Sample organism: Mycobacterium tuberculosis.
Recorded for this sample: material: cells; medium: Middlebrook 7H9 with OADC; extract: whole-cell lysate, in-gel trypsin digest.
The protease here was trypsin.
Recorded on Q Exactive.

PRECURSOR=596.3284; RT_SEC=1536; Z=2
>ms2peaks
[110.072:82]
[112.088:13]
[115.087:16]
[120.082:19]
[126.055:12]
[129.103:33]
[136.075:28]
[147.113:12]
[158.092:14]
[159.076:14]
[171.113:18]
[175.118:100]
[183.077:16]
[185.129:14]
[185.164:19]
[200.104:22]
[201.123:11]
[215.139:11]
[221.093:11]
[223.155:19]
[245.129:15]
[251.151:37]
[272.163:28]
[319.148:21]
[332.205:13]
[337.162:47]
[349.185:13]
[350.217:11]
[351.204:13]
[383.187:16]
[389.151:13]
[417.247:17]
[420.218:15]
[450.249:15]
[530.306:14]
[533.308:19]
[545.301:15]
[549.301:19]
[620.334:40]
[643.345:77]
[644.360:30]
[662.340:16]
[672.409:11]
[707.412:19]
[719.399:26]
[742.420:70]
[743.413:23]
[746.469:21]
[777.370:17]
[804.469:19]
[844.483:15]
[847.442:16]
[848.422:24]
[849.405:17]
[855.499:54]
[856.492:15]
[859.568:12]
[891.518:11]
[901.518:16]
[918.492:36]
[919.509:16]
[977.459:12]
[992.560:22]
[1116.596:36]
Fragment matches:
ion	m/z
H immonium	110.072
R-NH3 immonium	112.088
y1-NH3	158.092
y1	175.118
b2-NH3	183.077
b2	200.104
b3	337.162
y3	417.247
b4	450.249
y5	643.345
y6	742.420
y7	855.499
y8	992.560
Candidates:
1. AQHLVPELER [near certain]
Formula: C52H86N16O16
Calculated monoisotopic mass: 1190.6408 Da
Matched intensity: 37%
Bonds covered: 6 of 9
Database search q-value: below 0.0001
Protein match: Sulfite reductase [ferredoxin] (sir, P9WJ03)
Organism: Mycobacterium tuberculosis